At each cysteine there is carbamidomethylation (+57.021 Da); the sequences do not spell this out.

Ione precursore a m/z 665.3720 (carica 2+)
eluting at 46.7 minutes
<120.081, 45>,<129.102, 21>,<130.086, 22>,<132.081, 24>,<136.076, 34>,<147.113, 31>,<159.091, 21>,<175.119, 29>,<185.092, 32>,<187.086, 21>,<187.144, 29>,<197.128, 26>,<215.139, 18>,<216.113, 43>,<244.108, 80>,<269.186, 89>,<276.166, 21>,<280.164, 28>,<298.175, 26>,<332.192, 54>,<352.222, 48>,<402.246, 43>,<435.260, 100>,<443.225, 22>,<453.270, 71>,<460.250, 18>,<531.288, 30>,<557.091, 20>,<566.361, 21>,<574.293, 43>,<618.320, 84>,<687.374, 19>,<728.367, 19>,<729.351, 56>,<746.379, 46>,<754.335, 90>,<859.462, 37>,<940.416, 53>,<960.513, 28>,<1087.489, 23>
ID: (+42.01)-LLTTLQSAQGQK (confidence 99%)
PTMs: acetylation on the N-terminus | Calculated monoisotopic mass: 1328.7300 Da | Mass error: -0.4 ppm | Protein match: Deoxyribonuclease-2-beta (DNASE2B, Q8WZ79) | Position in protein: 225-236 | Residues whose order the peaks leave open: L1-L2, G10-Q11
Marked peaks: 269.186 (b2), 618.320 (y6), 453.270 (b4-H2O), 729.351 (y7-NH3), 332.192 (y3), 352.222 (b3-H2O), 746.379 (y7), 859.462 (y8), 147.113 (y1), 531.288 (y5), 187.144 (internal LT-CO), 960.513 (y9), 197.128 (internal LT-H2O), 443.225 (y4-NH3), 130.086 (y1-NH3), 129.102 (y1-H2O), 728.367 (y7-H2O), 460.250 (y4), 215.139 (internal LT)

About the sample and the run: The sample derives from Homo sapiens. Enzyme: trypsin. Method used for fragmentation: HCD.